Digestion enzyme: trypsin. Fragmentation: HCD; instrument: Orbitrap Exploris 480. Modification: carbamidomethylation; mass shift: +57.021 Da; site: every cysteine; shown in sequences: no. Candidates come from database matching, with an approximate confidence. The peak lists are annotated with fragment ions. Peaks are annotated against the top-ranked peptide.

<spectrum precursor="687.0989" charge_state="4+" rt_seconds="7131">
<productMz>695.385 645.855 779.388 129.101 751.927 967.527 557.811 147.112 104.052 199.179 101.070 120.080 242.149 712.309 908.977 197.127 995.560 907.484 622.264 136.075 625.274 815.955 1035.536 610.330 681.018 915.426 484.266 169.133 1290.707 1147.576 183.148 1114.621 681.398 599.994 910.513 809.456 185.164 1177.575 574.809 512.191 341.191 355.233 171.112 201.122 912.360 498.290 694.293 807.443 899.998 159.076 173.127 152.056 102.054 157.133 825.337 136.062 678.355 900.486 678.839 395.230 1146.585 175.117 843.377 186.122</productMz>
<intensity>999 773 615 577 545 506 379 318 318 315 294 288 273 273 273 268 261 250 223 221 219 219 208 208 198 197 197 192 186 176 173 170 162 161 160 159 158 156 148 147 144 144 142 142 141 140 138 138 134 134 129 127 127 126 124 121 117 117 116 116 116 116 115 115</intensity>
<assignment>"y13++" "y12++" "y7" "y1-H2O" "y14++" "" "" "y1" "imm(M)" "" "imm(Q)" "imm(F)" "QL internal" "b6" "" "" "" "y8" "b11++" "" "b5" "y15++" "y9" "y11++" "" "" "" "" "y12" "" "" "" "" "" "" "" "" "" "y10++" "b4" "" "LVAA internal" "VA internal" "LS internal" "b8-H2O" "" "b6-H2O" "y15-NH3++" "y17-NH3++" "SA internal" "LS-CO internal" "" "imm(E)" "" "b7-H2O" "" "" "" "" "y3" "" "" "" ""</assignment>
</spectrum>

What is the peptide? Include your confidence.
MNHELSMSANQLVAALQKPASEFTK
Est. probability: 99%
Another precursor seems to contribute: GKGAAIGAAVGAAVGTGAGVAIGHK, charge 3, m/z 687.72; its peaks: b2 186.12, y3 341.19, y7 681.40, y9 809.46, y11 967.53, b13 995.56